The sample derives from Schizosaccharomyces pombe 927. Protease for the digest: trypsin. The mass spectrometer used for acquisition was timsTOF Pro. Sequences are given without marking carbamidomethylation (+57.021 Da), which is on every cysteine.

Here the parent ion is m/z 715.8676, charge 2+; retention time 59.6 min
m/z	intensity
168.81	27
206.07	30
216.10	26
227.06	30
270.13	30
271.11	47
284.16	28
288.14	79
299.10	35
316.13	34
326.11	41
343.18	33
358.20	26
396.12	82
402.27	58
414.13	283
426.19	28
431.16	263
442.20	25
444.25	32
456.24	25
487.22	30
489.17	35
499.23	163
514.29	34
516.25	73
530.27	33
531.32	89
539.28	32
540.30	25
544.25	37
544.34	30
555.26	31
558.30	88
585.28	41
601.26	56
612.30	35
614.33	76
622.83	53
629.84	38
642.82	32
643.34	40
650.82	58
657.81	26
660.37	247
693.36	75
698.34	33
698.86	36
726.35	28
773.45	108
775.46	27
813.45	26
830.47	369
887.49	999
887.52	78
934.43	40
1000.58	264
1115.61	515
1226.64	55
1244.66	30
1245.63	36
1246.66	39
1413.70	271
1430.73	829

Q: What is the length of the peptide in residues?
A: A total of 12 residues.

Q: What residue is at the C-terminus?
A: Arginine, written R.

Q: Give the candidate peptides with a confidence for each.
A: WEDIGGLEEVKR
Posterior probability: 99%

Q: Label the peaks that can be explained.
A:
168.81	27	unknown
206.07	30	unknown
216.10	26	unknown
227.06	30	unknown
270.13	30	unknown
271.11	47	unknown
284.16	28	unknown
288.14	79	a2
299.10	35	unknown
316.13	34	b2
326.11	41	unknown
343.18	33	unknown
358.20	26	unknown
396.12	82	unknown
402.27	58	y3
414.13	283	unknown
426.19	28	unknown
431.16	263	b3
442.20	25	unknown
444.25	32	y8++
456.24	25	unknown
487.22	30	unknown
489.17	35	unknown
499.23	163	unknown
514.29	34	y4-NH3
516.25	73	a4
530.27	33	unknown
531.32	89	y4
539.28	32	unknown
540.30	25	unknown
544.25	37	b4
544.34	30	unknown
555.26	31	unknown
558.30	88	y10++
585.28	41	unknown
601.26	56	b5
612.30	35	unknown
614.33	76	y11-NH3++
622.83	53	y11++
629.84	38	unknown
642.82	32	unknown
643.34	40	y5-NH3
650.82	58	unknown
657.81	26	unknown
660.37	247	y5
693.36	75	unknown
698.34	33	unknown
698.86	36	unknown
726.35	28	unknown
773.45	108	y6
775.46	27	unknown
813.45	26	y7-NH3
830.47	369	y7
887.49	999	y8
887.52	78	unknown
934.43	40	unknown
1000.58	264	y9
1115.61	515	y10
1226.64	55	y11-H2O
1244.66	30	y11
1245.63	36	unknown
1246.66	39	unknown
1413.70	271	unknown
1430.73	829	p